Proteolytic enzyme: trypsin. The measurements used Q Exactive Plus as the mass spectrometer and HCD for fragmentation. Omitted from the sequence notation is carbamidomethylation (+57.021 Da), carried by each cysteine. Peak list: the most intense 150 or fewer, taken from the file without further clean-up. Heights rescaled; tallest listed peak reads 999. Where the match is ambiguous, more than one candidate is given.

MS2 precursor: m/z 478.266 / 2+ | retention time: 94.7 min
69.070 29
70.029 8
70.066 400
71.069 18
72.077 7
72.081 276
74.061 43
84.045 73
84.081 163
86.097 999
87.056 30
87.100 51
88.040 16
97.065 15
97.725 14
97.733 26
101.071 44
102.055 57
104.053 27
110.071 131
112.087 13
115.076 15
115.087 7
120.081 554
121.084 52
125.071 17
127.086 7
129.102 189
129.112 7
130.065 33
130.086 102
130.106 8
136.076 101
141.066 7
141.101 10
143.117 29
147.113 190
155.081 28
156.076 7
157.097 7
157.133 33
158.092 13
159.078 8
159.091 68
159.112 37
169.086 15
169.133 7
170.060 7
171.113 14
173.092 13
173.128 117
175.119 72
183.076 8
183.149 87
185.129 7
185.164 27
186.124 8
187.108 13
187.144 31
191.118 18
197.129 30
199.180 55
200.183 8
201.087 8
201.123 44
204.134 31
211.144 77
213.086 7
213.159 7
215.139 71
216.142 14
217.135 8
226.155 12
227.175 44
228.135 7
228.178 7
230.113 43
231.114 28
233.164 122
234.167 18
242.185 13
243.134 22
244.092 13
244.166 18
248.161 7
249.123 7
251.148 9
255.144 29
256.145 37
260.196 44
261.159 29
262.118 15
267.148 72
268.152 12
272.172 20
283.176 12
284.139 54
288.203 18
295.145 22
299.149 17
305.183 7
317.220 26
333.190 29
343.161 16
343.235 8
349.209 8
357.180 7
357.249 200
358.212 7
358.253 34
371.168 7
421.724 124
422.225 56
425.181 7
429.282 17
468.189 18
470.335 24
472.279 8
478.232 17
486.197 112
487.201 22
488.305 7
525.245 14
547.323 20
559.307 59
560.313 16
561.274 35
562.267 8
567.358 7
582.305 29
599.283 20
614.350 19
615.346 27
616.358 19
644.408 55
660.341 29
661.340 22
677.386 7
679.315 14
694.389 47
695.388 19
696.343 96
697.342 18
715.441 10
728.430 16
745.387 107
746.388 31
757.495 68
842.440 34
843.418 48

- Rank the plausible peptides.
  LPWSDPLK
Probability: 0.99

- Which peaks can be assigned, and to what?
  147.113 → y1+ +K
260.196 → y2+ +L
357.249 → y3+ +P
472.279 → y4+ +D
559.307 → y5+ +S
745.387 → y6+ +W
842.440 → y7+ +P
421.724 → y7++
211.144 → b2+ +LP
599.283 → b5+ +WSD
129.102 → y1-H2O+
130.086 → y1-NH3+
242.185 → y2-H2O+
183.149 → a2+
213.086 → internal DP
256.145 → internal PW-CO
284.139 → internal PW
371.168 → internal PWS
486.197 → internal PWSD
70.066 → immonium P
84.081 → immonium K-NH3
86.097 → immonium L/I
88.040 → immonium D
159.091 → immonium W
71.069 → immonium P M+1
87.100 → immonium L/I M+1
358.253 → y3+ M+1
422.225 → y7++ M+1
487.201 → internal PWSD M+1
560.313 → y5+ M+1
746.388 → y6+ M+1

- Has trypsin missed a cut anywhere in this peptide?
  No.

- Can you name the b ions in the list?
  b2 and b5.